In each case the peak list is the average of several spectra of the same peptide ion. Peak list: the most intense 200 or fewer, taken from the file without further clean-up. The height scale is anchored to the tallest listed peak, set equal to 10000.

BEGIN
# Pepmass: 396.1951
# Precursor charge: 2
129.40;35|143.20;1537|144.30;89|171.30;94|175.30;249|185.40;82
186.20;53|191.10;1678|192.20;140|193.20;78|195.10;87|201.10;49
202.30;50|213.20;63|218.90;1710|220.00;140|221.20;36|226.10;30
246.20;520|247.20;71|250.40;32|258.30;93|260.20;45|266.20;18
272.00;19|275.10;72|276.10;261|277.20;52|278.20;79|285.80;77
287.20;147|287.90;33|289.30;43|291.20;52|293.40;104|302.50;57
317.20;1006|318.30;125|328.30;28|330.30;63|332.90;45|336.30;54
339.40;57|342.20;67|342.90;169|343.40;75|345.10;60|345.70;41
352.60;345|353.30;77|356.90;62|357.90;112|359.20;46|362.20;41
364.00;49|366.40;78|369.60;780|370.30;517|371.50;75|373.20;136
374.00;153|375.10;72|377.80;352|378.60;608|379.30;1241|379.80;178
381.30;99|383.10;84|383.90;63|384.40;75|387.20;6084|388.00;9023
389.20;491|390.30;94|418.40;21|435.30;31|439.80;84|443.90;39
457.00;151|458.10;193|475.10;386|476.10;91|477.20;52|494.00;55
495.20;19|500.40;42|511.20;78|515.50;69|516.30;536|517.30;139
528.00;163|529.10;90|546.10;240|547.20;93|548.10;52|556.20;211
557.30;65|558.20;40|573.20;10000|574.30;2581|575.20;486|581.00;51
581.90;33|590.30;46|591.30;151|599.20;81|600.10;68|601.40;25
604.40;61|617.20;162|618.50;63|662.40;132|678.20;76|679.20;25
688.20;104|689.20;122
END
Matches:
  SMGQAAAR	confident, 99%
Molecular formula: C30H54N12O11S
Theoretical neutral mass: 790.3756 Da
Intensity explained: 74%
From protein: Malate dehydrogenase (mdh, P61889)
Species: Escherichia coli
Order not fixed by the main ion series: none
Explained peaks: 573.20 (y6) | 388.00 (y4) | 387.20 (p-H2O 2+) | 574.30 (y6 isotope) | 218.90 (b2) | 191.10 (a2) | 317.20 (y3) | 516.30 (y5) | 246.20 (y2) | 475.10 (b5) | 352.60 (y7 2+) | 276.10 (b3) | 175.30 (y1) | 546.10 (b6) | 556.20 (y6-NH3) | 517.30 (y5 isotope) | 547.20 (b6 isotope) | 476.10 (b5 isotope) | 557.30 (y6-NH3 isotope)

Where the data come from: Species of origin: Escherichia coli. Precursors were fragmented using CID. Low-resolution MS/MS; allow 0.5 m/z on fragment masses.